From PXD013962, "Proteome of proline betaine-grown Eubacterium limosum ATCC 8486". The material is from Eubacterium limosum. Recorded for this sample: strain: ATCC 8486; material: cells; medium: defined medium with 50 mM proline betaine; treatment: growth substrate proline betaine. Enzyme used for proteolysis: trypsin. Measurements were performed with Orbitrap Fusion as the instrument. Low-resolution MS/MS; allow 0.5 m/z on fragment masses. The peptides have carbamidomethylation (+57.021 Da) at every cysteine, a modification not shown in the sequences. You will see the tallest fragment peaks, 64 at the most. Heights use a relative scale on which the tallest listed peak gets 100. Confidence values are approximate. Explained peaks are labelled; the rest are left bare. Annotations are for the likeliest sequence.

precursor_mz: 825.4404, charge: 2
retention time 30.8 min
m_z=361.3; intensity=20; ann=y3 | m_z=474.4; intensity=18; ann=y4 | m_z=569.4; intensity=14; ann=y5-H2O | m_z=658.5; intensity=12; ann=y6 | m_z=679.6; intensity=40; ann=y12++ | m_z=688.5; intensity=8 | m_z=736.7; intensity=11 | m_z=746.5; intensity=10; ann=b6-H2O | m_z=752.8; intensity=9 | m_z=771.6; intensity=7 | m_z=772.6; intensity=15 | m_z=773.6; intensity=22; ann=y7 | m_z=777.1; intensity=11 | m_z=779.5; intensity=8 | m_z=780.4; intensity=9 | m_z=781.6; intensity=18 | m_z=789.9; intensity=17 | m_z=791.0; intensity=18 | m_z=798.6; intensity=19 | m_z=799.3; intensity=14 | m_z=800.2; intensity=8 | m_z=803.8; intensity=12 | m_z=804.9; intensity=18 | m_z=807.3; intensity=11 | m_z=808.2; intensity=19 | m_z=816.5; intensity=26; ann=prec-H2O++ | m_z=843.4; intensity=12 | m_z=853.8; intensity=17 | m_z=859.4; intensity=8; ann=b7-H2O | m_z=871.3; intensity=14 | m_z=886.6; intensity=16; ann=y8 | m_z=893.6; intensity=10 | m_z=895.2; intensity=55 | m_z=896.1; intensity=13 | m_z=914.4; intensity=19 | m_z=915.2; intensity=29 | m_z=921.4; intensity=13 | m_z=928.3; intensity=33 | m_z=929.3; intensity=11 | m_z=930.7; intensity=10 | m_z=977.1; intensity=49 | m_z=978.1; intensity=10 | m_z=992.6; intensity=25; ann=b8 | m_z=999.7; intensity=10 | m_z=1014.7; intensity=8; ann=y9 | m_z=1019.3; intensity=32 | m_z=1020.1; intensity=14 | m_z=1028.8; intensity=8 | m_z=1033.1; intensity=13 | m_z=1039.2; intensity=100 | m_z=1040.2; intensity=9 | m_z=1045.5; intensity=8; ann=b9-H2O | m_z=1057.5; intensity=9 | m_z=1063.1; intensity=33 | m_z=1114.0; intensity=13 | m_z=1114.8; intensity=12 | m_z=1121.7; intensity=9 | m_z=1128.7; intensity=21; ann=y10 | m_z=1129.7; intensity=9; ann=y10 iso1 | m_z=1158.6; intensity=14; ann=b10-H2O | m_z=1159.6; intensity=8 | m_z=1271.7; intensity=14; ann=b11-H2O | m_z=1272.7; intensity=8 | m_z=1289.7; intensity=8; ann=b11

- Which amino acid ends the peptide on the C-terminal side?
  Lysine, symbol K.

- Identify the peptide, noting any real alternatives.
  EYTQNQLDALIITK, 99%

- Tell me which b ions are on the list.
  b8 and b11.

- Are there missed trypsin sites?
  No.

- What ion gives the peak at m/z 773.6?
  The ion observed at m/z 773.6 is y7. It represents the last 7 residues (DALIITK), charge 1+.

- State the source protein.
  Methyltransferase domain-containing protein (B2M23_06905, A0AAC9QTH9), residues 47 to 60 (other genes whose proteins hold it: 1).